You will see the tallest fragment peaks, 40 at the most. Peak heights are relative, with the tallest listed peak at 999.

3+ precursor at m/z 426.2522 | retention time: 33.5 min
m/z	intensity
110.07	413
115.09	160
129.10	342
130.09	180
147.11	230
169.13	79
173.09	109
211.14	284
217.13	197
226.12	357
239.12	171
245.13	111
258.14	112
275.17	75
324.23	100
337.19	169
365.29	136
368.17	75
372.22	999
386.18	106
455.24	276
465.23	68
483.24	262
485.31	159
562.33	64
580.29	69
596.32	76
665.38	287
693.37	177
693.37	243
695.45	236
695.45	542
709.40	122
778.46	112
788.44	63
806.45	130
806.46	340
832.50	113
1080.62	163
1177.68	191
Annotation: y1 at 147.11 | y2 at 275.17 | y3 at 372.22 | y4 at 485.31 | y6 at 695.45 | y7 at 832.50 | y9 at 1080.62 | y10 at 1177.68 | y1-H2O at 129.10 | y1-NH3 at 130.09 | y2-NH3 at 258.14 | a2 at 169.13 | internal PLI at 324.23 | internal FTH-H2O at 368.17 | internal FTH at 386.18 | internal PFTH at 483.24 | internal PFTHP at 580.29 | internal PFTHPL at 693.37 | immonium H at 110.07
Rank 1: VPFTHPLIPQK
Confidence in the match: very strong, 99%
Modifications: none | Calculated mass: 1275.7339 Da | Precursor mass error: +0.6 ppm | Share of listed intensity explained: 51% | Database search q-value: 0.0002 | Neutral mass: 1275.735 Da | Order taken from the database: F3-T4, P6-L7

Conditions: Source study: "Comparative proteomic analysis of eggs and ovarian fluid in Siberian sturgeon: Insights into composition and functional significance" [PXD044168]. The sample analysed here came from Acipenser baerii. Comparative proteomic study of eggs and ovarian fluid collected from the same five hormonally stimulated Siberian sturgeon females in the spawning season. The aim was to characterise the protein composition of both materials and identify differentially abundant proteins and their functions. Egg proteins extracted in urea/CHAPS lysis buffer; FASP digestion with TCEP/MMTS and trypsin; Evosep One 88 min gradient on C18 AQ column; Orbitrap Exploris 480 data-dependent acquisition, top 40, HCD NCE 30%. Enzymatic digestion was performed using trypsin. Analysis was carried out on Orbitrap Exploris 480.